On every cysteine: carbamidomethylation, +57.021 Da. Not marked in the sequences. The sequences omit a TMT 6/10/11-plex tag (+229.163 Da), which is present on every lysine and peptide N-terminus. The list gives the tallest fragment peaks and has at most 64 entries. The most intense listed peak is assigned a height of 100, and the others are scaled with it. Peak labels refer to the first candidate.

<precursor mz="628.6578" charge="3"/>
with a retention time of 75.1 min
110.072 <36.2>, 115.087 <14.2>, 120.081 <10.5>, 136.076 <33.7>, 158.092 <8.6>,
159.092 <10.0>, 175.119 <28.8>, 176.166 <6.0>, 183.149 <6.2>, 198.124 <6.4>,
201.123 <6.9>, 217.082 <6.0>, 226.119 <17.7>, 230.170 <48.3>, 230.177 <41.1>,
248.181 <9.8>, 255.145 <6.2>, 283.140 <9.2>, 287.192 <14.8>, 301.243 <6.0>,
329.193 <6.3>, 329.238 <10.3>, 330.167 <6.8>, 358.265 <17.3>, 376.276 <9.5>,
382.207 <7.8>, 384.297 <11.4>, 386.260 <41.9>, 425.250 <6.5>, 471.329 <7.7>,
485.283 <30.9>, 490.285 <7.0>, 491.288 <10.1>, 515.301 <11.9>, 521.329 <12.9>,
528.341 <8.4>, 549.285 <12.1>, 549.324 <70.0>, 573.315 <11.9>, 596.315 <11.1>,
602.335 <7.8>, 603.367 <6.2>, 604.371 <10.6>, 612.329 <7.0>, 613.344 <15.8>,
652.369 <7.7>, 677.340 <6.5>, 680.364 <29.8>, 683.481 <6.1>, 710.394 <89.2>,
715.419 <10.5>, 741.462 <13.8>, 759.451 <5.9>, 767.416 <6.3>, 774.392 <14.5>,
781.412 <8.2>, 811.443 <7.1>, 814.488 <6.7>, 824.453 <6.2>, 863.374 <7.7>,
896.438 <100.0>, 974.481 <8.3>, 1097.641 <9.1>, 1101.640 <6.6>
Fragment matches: {"b6": 896.438, "y7-CH4SO": 710.394, "b3": 549.324, "tag ion": 230.170, "b2": 386.260, "Imm-Y": 136.076, "y5-CH4SO": 485.283, "b4": 680.364, "y1": 175.119, "a2": 358.265, "y6-CH4SO": 613.344, "b1": 287.192, "y7": 774.392, "a3": 521.329, "y5": 549.285, "internal PQG": 283.140, "y1-NH3": 158.092, "b5": 781.412, "internal PQGV": 382.207, "a4": 652.369, "y8-CH4SO": 811.443, "internal TDI": 330.167, "y6": 677.340, "y3-CH4SO": 329.193}
Best candidate: GVYMTDITPQGVAM[Oxidation]R [99%]
PTMs: oxidation on M14 | Explained intensity: 61% | Cleavages seen: 10 of 14 | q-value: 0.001 | Measured neutral mass: 1882.952 Da | Residues the ladder does not order: I7-T8, G11-M14
Probably co-isolated: AVDSLVPIGR/2 at m/z 628.38, with b3 515.301, b4 602.335, b5 715.419, y7 741.462, b6 814.488

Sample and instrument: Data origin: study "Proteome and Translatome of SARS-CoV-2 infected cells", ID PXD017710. Sample organism: Homo sapiens. Sample conditions: run type: fraction series; material: cells; fraction: 5. Digestion enzyme: trypsin. Which instrument and fragmentation? Q Exactive HF and HCD.